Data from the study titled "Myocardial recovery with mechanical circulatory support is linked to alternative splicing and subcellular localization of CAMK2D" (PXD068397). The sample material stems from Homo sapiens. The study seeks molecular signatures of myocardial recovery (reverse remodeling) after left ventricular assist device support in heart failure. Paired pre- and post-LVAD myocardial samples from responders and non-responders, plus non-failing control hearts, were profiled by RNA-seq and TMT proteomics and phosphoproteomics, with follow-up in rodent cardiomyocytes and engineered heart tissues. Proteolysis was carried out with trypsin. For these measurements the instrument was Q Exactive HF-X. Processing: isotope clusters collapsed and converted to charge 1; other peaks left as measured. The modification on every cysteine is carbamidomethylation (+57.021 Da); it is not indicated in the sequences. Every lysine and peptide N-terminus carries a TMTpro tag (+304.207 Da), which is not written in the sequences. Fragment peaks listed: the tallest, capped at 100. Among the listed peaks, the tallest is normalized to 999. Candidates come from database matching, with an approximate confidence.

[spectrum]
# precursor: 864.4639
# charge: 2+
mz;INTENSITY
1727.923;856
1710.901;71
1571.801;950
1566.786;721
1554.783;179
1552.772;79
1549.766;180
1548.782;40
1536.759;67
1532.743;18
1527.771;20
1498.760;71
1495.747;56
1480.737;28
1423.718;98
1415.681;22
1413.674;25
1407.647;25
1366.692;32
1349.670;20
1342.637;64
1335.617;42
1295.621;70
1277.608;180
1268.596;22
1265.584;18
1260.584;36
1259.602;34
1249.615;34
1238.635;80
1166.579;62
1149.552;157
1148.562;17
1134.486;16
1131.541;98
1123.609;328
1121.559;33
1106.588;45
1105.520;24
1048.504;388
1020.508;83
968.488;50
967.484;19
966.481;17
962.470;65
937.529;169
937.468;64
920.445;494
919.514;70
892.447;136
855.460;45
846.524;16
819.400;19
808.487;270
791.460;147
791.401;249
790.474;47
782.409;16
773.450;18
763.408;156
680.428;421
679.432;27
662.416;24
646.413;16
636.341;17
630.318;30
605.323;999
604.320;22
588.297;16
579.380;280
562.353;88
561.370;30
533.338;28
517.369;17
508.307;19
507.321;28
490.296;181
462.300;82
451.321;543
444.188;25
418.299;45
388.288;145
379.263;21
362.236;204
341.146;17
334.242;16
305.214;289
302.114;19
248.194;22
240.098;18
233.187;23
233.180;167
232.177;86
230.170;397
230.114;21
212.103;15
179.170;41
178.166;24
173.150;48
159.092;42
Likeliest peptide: GQDWEQTQK (secure)
PTMs: only the fixed ones
Elemental formula: C63[13C]14H120N16[15N]4O24
Theoretical neutral mass: 1726.9135 Da
Explained intensity: 62%
Cleavages seen: 8 of 8
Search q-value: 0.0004
Protein: Deaminated glutathione amidase (NIT1, Q86X76)
Position in protein: 133-141
Marked peaks: 159.09 immonium W, 212.10 internal-QT-H2O, 230.11 internal-QT, 302.11 internal-DW, 305.21 intact tag, 334.24 a1+, 362.24 b1+, 444.19 internal-WEQ, 451.32 y1+, 462.30 a2+, 490.30 b2+, 561.37 y2-H2O+, 562.35 y2-NH3+, 579.38 y2+, 588.30 b3-NH3+, 605.32 b3+, 662.42 y3-H2O+, 680.43 y3+, 763.41 a4+, 790.47 y4-H2O+, 791.40 b4+, 791.46 y4-NH3+, 808.49 y4+, 855.46 precursor-H2O++, 892.45 a5+, 919.51 y5-H2O+, 920.45 b5+, 937.53 y5+, 1020.51 a6+, 1048.50 b6+, 1106.59 y6-NH3+, 1121.56 a7+, 1123.61 y6+, 1131.54 b7-H2O+, 1149.55 b7+, 1238.64 y7+, 1249.62 a8+, 1259.60 b8-H2O+, 1260.58 b8-NH3+, 1277.61 b8+, 1349.67 y8-NH3+, 1366.69 y8+, 1727.92 precursor+